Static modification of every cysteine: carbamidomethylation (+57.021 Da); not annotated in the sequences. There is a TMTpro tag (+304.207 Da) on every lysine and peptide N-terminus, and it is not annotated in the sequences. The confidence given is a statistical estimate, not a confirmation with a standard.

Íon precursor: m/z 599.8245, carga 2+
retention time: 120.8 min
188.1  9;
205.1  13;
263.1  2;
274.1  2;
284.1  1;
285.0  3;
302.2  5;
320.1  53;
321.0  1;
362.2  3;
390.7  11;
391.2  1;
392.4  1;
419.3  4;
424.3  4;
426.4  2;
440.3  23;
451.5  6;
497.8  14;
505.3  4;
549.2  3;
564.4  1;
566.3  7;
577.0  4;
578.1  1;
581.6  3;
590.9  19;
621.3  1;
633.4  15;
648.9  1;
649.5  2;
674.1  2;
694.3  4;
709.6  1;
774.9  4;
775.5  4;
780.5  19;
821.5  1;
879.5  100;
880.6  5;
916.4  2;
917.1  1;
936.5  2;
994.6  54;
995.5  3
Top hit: SIQFVDW
Estimated confidence: 99%
Calculated monoisotopic mass: 1197.6355 Da | Mass error: -0.8 ppm | Matched intensity: 75% | Backbone bonds with an ion: 5 of 6 | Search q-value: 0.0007 | Measured neutral mass: 1197.634 Da | Stretches of unproven order: S1-I2
Ions assigned:
- y1-NH3+, 188.1
- y1+, 205.1
- y2-H2O+, 302.2
- y2+, 320.1
- y3+, 419.3
- b2+, 505.3
- y4+, 566.3
- parent-H2O++, 590.9
- b3+, 633.4
- y5+, 694.3
- b4+, 780.5
- b5+, 879.5
- b5+ iso1, 880.6
- b6+, 994.6
- b6+ iso1, 995.5

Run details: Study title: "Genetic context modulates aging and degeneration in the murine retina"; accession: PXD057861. Sample species: Mus musculus. Digested with trypsin. Peptides were fragmented with CID and the spectra were recorded on Orbitrap Eclipse. Fragment m/z values are accurate only to about 0.5.